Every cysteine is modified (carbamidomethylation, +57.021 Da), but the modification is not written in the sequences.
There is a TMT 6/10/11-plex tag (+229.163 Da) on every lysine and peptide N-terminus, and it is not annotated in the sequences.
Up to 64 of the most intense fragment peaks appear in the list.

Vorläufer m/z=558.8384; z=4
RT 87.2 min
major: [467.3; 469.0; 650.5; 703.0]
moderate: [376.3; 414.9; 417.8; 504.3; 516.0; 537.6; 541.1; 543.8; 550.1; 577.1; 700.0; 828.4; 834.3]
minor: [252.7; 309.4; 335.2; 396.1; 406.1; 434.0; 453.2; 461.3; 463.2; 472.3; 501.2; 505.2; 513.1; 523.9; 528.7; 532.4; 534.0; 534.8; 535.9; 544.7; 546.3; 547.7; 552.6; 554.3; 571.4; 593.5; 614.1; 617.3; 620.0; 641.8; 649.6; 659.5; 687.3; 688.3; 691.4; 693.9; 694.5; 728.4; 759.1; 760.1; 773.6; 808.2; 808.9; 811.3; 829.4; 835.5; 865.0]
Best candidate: EISQFVNKPNLQK [confident]
Chemical formula: C93[13C]12H173N22[15N]3O27
Calculated mass: 2231.3246 Da
Mass error: -0.1 ppm
Intensity explained: 56%
Bonds covered: 9 of 12
Protein: Golgb1 protein (Golgb1, B2RWW2)
Measured neutral mass: 2231.324 Da
Stretches of unproven order: E1-I2, S3-Q4, P9-N10
Ion assignments:
y1	376.3
y2	504.3
y3	617.3
y5	828.4
y5^2	414.9
y6^2	593.5
y7^2	650.5
y8^2	700.0
y9^2	773.6
y9^3	516.0
b2	472.3
b4	687.3
b5	834.3
b5^2	417.8
b6^2	467.3
b8^2	703.0
b11^2	865.0
y2+i	505.2
b4+i	688.3
y5+i	829.4
b5+i	835.5

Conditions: The material is from Mus musculus. Digested with trypsin. Fragmentation by CID. MS2 resolution: low (0.5 m/z tolerance).